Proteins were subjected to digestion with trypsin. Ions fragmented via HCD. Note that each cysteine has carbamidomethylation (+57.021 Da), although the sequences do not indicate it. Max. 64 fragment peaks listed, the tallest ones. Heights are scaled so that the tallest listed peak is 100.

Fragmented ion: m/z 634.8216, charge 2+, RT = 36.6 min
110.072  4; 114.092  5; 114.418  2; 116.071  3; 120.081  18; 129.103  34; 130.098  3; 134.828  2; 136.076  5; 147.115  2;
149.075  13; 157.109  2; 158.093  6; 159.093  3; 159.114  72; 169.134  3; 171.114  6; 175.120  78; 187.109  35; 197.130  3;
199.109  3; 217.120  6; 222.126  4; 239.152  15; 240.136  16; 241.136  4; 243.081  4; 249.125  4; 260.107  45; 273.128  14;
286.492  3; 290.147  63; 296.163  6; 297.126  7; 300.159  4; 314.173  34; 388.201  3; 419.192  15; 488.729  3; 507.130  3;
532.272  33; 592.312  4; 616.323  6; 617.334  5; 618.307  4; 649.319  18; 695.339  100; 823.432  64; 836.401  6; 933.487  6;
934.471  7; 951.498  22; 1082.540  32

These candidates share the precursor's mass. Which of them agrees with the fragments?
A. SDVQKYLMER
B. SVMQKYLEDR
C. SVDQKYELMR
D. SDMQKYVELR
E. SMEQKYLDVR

(B)
The b and y ions that match come to 1 for A, 9 for B, 3 for C, 1 for D and 1 for E.

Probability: 0.99
Fragment matches: 695.34 -> y5, 175.12 -> y1, 159.11 -> a2, 823.43 -> y6, 290.15 -> y2, 260.11 -> int(MQ), 187.11 -> b2, 532.27 -> y4, 1082.54 -> y8, 951.50 -> y7, 419.19 -> y3, 934.47 -> y7-NH3, 158.09 -> y1-NH3, 933.49 -> y7-H2O, 136.08 -> Y immonium, 388.20 -> int(MQK), 157.11 -> y1-H2O